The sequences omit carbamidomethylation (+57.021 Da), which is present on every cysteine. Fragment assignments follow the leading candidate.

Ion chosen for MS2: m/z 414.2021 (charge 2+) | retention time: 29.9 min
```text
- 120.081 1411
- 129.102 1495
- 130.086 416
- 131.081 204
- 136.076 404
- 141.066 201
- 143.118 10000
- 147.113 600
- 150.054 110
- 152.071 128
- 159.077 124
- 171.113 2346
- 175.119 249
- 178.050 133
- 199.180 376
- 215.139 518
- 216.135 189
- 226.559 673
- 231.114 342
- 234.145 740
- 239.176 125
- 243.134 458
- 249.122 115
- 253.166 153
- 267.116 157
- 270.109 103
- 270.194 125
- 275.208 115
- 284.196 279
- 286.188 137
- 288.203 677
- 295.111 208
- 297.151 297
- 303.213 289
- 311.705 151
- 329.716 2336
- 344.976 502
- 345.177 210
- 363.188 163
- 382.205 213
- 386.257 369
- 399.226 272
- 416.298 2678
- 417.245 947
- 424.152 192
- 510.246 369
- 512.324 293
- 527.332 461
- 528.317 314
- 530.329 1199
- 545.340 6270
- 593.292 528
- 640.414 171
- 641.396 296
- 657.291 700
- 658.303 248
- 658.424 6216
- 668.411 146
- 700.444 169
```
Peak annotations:
m/z 120.081: imm F
m/z 129.102: y1-H2O
m/z 130.086: y1-NH3
m/z 143.118: a2
m/z 147.113: y1
m/z 171.113: b2
m/z 216.135: y2-H2O
m/z 234.145: y2
m/z 345.177: y3-H2O
m/z 363.188: y3
m/z 382.205: precursor-CH4SO(2+)
m/z 424.152: internal-M(ox)FE
m/z 593.292: y5-CH4SO
m/z 657.291: y5
ID: GLM(ox)FESK (0.95)
PTMs: oxidation on M3 | Molecular formula: C36H58N8O12S | Calculated mass: 826.3895 Da | Error: +0.2 ppm | Matched intensity: 39% | Cleavages seen: 4 of 6 | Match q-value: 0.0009 | Species: Fervidobacterium pennivorans | Precursor neutral mass: 826.390 Da | Order not fixed by the main ion series: G1-L2, M3-F4

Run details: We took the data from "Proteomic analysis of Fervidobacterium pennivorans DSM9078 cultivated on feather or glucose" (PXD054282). Sample organism: Fervidobacterium pennivorans DSM 9078. Conditions of this sample: strain: DSM 9078; genome: CP003260. The proteins had been digested by trypsin. MS used: Orbitrap Exploris 480.